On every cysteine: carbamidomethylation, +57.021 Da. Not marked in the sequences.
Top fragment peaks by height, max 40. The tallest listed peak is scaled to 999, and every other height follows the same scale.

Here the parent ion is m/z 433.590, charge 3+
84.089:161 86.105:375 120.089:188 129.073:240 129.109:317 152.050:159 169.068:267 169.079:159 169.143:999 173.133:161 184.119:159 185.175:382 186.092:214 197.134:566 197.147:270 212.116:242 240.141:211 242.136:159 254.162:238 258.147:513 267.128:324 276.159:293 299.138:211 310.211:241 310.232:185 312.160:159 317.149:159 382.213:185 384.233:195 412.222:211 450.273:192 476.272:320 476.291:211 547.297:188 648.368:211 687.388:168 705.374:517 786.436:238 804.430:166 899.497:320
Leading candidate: GQPVLVGTASIEK
Chance of being right: 99%
Mods: none
Molecular formula: C57H99N15O19
Matched intensity: 26%
Bonds covered: 6 of 12
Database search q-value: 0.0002
From protein: Protein translocase subunit SecA (secA, O25475)
Organism: Helicobacter pylori
Residues the ladder does not order: G1-V4, T8-A9, S10-I11, E12-K13
Peak identities:
84.089 161 unknown
86.105 375 unknown
120.089 188 unknown
129.073 240 unknown
129.109 317 unknown
152.050 159 unknown
169.068 267 unknown
169.079 159 unknown
169.143 999 unknown
173.133 161 unknown
184.119 159 unknown
185.175 382 unknown
186.092 214 unknown
197.134 566 unknown
197.147 270 unknown
212.116 242 unknown
240.141 211 unknown
242.136 159 unknown
254.162 238 unknown
258.147 513 y_2-H2O
267.128 324 unknown
276.159 293 y_2
299.138 211 unknown
310.211 241 unknown
310.232 185 unknown
312.160 159 unknown
317.149 159 internal-GTAS
382.213 185 b_4
384.233 195 unknown
412.222 211 unknown
450.273 192 y_9-H2O++
476.272 320 y_4
476.291 211 unknown
547.297 188 unknown
648.368 211 y_6
687.388 168 unknown
705.374 517 y_7
786.436 238 y_8-H2O
804.430 166 y_8
899.497 320 unknown

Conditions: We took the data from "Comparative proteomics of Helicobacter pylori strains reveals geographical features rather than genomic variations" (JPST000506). Sample details: organism: Helicobacter pylori. Peptides were generated by digestion with trypsin.